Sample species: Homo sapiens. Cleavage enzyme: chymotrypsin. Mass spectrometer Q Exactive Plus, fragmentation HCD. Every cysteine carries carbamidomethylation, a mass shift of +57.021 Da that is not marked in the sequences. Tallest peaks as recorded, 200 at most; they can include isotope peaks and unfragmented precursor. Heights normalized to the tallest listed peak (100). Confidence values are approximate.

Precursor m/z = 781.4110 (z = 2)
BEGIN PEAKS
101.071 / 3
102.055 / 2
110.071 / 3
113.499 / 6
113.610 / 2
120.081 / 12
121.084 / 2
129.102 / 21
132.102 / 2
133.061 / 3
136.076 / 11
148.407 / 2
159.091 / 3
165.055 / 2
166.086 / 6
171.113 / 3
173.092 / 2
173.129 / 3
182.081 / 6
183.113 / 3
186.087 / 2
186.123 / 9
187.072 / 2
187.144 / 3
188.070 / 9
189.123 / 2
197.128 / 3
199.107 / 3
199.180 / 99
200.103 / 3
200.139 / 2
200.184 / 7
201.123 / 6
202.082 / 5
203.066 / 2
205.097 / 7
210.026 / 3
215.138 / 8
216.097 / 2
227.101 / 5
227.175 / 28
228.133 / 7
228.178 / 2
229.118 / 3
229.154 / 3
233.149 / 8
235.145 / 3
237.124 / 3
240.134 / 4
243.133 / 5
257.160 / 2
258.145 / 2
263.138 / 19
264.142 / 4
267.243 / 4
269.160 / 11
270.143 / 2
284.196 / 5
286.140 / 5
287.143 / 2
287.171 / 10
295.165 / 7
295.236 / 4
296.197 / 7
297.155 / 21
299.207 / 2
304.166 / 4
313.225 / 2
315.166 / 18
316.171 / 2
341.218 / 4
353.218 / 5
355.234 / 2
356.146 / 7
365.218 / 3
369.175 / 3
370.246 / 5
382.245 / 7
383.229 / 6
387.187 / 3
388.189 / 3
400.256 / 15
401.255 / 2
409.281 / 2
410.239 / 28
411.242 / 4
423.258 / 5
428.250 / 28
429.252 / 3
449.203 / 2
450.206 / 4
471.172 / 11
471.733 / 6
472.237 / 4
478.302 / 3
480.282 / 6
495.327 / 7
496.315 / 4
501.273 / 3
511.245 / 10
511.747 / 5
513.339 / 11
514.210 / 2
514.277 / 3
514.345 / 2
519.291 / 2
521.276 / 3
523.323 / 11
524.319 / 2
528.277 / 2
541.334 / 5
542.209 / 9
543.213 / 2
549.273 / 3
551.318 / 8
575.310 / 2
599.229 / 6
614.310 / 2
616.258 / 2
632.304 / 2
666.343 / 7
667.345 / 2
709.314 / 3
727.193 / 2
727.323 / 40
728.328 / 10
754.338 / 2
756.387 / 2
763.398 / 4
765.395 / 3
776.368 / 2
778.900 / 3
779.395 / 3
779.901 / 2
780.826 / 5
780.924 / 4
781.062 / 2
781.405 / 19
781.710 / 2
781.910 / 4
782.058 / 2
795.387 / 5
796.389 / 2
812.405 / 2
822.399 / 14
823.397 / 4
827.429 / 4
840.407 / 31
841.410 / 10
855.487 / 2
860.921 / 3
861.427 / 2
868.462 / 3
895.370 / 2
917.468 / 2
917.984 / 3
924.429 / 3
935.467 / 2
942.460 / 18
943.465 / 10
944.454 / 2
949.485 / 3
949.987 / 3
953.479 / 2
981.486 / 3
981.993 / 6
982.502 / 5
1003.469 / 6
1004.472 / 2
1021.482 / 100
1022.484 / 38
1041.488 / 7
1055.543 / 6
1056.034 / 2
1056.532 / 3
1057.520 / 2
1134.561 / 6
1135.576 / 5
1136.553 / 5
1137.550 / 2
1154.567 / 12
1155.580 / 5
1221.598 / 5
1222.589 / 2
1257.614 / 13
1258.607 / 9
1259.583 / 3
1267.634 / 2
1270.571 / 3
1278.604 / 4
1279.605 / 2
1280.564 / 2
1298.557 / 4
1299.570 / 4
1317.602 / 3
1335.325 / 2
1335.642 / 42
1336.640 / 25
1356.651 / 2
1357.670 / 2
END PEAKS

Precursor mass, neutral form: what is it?
1560.807 Da, i.e. (m/z − 1.00728) × 2.

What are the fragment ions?
182.081 (y1), 295.165 (y2), 423.258 (y3), 480.282 (y4), 551.318 (y5), 666.343 (y6), 795.387 (y7), 924.429 (y8), 1021.482 (y9), 511.245 (y9++), 1134.561 (y10), 1221.598 (y11), 1335.642 (y13), 227.175 (b2), 284.196 (b3), 341.218 (b4), 428.250 (b5), 541.334 (b6), 1003.469 (y9-H2O), 410.239 (b5-H2O), 523.323 (b6-H2O), 199.180 (a2), 313.225 (a4), 400.256 (a5), 513.339 (a6), 781.405 (prec++), 171.113 (int. IG), 173.129 (int. SI-CO), 183.113 (int. SI-H2O), 186.123 (int. GK), 187.072 (int. DA), 199.107 (int. PE-CO), 201.123 (int. SI), 202.082 (int. GGS), 227.101 (int. PE), 228.133 (int. IGG), 240.134 (int. GSI-H2O), 257.160 (int. AGK), 258.145 (int. GSI), 299.207 (int. GKL), 315.166 (int. IGGS), 356.146 (int. PEE), 370.246 (int. AGKL), 471.172 (int. PEED), 542.209 (int. PEEDA), 599.229 (int. PEEDAG), 102.055 (imm. E), 136.076 (imm. Y), 200.184 (a2 13C), 228.178 (b2 13C), 316.171 (int. IGGS 13C), 401.255 (a5 13C), 411.242 (b5-H2O 13C), 429.252 (b5 13C), 511.747 (y9++ 13C), 514.345 (a6 13C), 543.213 (int. PEEDA 13C), 667.345 (y6 13C), 781.910 (prec++ 13C), 796.389 (y7 13C), 1004.472 (y9-H2O 13C), 1022.484 (y9 13C), 1336.640 (y13 13C)

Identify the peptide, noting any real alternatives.
LIGGSIPEEDAGKLY, near certain, 99%